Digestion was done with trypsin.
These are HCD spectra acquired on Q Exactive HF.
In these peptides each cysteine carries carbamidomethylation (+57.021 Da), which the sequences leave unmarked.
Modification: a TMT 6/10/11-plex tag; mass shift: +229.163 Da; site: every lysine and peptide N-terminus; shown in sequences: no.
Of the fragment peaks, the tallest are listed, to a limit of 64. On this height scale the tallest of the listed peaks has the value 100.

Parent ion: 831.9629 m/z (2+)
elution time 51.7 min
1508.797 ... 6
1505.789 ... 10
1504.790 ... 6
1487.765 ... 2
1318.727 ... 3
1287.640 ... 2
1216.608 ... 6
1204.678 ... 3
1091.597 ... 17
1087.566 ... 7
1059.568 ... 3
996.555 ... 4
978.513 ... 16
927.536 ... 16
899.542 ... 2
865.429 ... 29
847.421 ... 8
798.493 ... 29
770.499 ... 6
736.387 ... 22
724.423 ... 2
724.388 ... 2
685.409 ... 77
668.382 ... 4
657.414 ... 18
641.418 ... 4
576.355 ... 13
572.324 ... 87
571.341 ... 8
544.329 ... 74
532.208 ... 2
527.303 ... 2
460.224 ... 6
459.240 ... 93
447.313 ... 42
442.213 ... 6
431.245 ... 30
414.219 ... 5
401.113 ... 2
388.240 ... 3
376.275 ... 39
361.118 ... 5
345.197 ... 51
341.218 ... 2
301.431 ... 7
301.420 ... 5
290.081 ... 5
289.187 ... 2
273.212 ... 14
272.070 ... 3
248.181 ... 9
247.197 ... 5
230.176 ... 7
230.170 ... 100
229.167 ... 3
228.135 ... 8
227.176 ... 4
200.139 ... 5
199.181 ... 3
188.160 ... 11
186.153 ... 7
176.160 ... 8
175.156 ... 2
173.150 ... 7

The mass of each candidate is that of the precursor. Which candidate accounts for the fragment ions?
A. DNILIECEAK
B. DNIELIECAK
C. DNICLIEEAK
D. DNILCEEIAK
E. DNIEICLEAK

A - DNILIECEAK.

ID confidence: 99%
Annotated peaks: y1 +K = 376.28 | y2 +A = 447.31 | y3 +E = 576.36 | y4 +C = 736.39 | y5 +E = 865.43 | y6 +I = 978.51 | y7 +L = 1091.60 | y8 +I = 1204.68 | y9 +N = 1318.73 | b1 +D = 345.20 | b2 +N = 459.24 | b3 +I = 572.32 | b4 +L = 685.41 | b5 +I = 798.49 | b6 +E = 927.54 | b7 +C = 1087.57 | b8 +E = 1216.61 | b9 +A = 1287.64 | y5-H2O = 847.42 | b2-NH3 = 442.21 | b4-NH3 = 668.38 | a2 = 431.25 | a3 = 544.33 | a4 = 657.41 | a5 = 770.50 | a6 = 899.54 | a7 = 1059.57 | int. IL-CO = 199.18 | int. NI-CO = 200.14 | int. IL = 227.18 | int. NI = 228.14 | int. EC-H2O = 272.07 | int. EC = 290.08 | int. NIL = 341.22 | int. CEA = 361.12 | int. IECE = 532.21 | whole tag = 230.17